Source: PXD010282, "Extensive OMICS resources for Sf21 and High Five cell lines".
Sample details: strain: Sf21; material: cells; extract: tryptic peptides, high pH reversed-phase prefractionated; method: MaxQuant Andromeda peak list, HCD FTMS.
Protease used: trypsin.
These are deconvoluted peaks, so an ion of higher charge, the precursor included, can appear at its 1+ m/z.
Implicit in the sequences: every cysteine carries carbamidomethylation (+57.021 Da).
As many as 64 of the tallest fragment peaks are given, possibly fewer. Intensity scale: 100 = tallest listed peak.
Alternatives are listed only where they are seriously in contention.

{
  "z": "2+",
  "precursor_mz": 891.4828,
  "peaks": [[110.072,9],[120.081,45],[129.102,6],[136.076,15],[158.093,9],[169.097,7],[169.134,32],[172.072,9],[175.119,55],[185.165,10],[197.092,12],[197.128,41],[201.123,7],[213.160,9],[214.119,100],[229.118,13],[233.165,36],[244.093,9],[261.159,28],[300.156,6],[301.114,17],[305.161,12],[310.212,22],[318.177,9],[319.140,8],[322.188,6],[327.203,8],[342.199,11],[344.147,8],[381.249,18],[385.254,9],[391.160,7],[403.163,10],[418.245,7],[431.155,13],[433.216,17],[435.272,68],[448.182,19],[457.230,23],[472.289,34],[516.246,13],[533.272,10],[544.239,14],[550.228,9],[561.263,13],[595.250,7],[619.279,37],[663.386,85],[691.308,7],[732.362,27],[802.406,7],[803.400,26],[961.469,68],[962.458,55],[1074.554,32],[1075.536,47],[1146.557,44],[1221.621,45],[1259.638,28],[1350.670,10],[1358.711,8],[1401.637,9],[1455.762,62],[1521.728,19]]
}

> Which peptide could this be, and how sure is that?
VNIPVIALCNTDSPLR
Probability correct: 0.99

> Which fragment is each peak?
175.119 y_1, 385.254 y_3, 472.289 y_4, 802.406 y_7, 1146.557 y_10, 1259.638 y_11, 1358.711 y_12, 1455.762 y_13, 214.119 b_2, 327.203 b_3, 158.093 y_1-17, 197.092 b_2-17, 310.212 internal-IPV, 381.249 internal-PVIA

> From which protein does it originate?
Small ribosomal subunit protein uS2 (LOC126912518, A0A2H1WG78, Spodoptera frugiperda), residues 140 to 155; the same sequence is also encoded elsewhere (other genes: 1).

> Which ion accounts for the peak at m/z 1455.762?
For m/z 1455.762, the assignment is y_13: the last 13 residues (PVIALCNTDSPLR), charge 1+.

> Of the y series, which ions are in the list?
y1, y3, y4, y7, y10, y11, y12 and y13.

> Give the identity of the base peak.
m/z 214.119 is identified as b_2, representing the first 2 residues (VN), charge 1+.